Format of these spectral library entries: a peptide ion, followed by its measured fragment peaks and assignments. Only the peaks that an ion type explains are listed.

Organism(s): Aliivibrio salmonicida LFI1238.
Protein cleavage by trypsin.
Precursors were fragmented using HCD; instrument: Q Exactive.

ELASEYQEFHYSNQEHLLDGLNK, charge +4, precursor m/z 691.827
199.071;185 internal-SE-18
215.139;1000 a2
217.082;212 internal-SE
225.123;183 b2-18
243.134;209 b2
244.128;100 y2-17
258.108;87 internal-QE
261.156;281 y2
285.134;89 internal-FH
292.129;192 internal-YQ
296.160;120 b3-18
301.130;84 internal-HY
383.192;88 b4-18
431.261;333 y4
455.262;117 y8^2
546.288;126 y5
659.372;237 y6
745.687;200 y18^3
765.882;109 y13^2
766.384;112 y13^2 M+1
772.458;171 y7
817.710;99 y20^3
834.409;163 y14^2
907.943;91 y15^2
908.445;127 y15^2 M+1
909.519;103 y8
972.465;80 y16^2
1027.983;87 y17-17^2
Probability correct: 0.99

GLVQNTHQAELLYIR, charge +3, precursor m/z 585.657
136.076;137 immonium Y
143.118;1000 a2
171.113;447 b2
175.119;378 y1
228.134;227 internal-VQ
239.113;96 internal-TH
266.124;83 internal-HQ
270.181;109 b3
288.203;107 y2
451.266;303 y3
481.215;84 internal-QNTH
564.350;240 y4
571.819;156 y9^2
677.433;260 y5
679.364;91 y11^2
734.388;219 b13^2
734.885;366 y12-17^2
784.416;61 y13-17^2
792.927;146 y13^2
806.476;184 y6
877.513;438 y7
988.550;90 y8-17
1005.571;373 y8
1142.632;150 y9
1243.681;69 y10
1357.718;61 y11
Probability correct: 0.99